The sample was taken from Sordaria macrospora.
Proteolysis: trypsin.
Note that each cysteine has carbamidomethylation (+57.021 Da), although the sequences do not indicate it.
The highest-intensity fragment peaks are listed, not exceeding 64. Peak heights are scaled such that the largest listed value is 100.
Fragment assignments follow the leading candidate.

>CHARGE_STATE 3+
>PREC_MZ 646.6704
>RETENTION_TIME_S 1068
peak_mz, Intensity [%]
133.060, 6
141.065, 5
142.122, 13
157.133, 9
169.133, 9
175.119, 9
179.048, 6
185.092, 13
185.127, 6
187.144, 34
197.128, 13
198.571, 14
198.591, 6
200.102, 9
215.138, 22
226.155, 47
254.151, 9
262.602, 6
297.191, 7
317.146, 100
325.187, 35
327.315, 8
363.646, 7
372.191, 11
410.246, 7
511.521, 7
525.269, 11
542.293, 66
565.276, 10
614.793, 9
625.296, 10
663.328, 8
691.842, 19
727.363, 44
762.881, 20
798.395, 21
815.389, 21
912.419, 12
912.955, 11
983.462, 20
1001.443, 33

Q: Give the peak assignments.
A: y_1 = 133.060, internal-PS = 185.092, a_2 = 187.144, b_2-H2O = 197.128, internal-QA = 200.102, b_2 = 215.138, internal-PK = 226.155, internal-GPV = 254.151, y_3 = 317.146, b_3-H2O = 325.187, y_5-NH3 = 525.269, y_5 = 542.293, y_11++ = 565.276, y_13++ = 663.328, y_14++ = 691.842, y_15++ = 727.363, y_16++ = 762.881, y_17++ = 798.395, y_8 = 815.389, y_9-H2O = 912.419, y_19++ = 912.955, y_10-H2O = 983.462, y_10 = 1001.443

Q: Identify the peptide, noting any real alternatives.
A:
1) LTQAAAGPVKADGSEPKPSN: 99%

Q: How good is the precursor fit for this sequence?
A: The mass error is +2.0 ppm, as the calculated m/z is 646.6691.

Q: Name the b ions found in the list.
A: b2.

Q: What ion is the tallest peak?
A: The ion y_3 gives the peak at m/z 317.146; it corresponds to the last 3 residues (PSN), charge 1+.

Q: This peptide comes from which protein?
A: Uncharacterized protein (SMACR_05340, A0A8S8ZSR6), residues 93 to 112.